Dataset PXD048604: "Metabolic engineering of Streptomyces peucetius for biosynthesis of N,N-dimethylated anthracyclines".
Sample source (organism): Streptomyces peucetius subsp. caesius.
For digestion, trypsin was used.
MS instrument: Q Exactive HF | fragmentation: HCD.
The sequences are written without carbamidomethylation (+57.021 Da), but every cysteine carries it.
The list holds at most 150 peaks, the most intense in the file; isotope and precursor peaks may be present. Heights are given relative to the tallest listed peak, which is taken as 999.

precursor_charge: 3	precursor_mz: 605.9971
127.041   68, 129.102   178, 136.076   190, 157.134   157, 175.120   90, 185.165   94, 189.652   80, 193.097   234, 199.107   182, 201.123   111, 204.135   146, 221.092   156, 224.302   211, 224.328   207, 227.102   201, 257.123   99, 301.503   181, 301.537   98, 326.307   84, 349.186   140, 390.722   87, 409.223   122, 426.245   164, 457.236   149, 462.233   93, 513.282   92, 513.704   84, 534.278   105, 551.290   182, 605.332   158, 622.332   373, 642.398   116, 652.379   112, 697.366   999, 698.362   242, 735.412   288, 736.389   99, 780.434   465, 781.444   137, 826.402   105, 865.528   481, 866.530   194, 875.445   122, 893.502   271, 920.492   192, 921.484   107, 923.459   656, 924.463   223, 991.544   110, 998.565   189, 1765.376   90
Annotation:
175.120  y1
426.245  y4
513.282  y5
697.366  y7
349.186  y7²⁺
826.402  y8
923.459  y9
462.233  y9²⁺
652.379  b6
780.434  b7
390.722  b7²⁺
409.223  y4-NH3
157.134  a2
781.444  b7+i
924.463  y9+i
Proposed peptide: ALDRPVQLPEPSSPGPR (confident, 99%)
PTMs: none; Elemental formula: C79H130N24O25; Error: +3.1 ppm; Matched intensity: 37%; Cleavages seen: 8 of 16; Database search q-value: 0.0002; Taxon: Streptomyces peucetius; Measured neutral mass: 1814.969 Da; Order not shown by the fragments: A1-V6, P11-S12, P14-P16